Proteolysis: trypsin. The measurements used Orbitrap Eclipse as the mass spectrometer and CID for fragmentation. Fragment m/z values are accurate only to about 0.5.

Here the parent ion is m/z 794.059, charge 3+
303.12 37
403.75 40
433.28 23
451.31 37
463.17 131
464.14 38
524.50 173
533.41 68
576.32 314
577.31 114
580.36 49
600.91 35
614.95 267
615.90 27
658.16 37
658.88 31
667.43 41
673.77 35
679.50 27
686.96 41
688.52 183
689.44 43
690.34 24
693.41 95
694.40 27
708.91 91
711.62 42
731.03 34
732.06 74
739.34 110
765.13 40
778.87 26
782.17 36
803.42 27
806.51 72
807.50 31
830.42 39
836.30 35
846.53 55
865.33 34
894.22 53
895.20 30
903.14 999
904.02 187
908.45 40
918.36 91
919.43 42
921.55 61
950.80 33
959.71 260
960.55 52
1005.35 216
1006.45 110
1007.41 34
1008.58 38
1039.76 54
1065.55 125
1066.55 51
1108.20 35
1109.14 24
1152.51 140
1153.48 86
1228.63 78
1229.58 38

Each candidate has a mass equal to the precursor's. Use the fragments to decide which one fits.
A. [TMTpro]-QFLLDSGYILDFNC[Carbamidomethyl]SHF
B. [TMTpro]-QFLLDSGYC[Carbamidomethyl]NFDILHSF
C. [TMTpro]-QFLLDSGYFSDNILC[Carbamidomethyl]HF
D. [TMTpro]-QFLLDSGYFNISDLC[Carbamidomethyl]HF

The answer is [TMTpro]-QFLLDSGYFSDNILC[Carbamidomethyl]HF, option C. Tally of matched b and y ions: 16 for A, 15 for B, 19 for C and 16 for D.

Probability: 99%
Marked peaks: 303.12: y2, 463.17: y3, 576.32: y4, 803.42: y6, 918.36: y7, 1005.35: y8, 1152.51: y9, 686.96: y11++, 433.28: b1, 580.36: b2, 693.41: b3, 806.51: b4, 921.55: b5, 1008.58: b6, 1065.55: b7, 1228.63: b8, 614.95: b8++, 688.52: b9++, 732.06: b10++, 846.53: b12++, 903.14: b13++, 959.71: b14++, 1108.20: b16++, 464.14: y3 isotope, 577.31: y4 isotope, 694.40: b3 isotope, 807.50: b4 isotope, 919.43: y7 isotope, 1006.45: y8 isotope, 1066.55: b7 isotope, 1153.48: y9 isotope, 1229.58: b8 isotope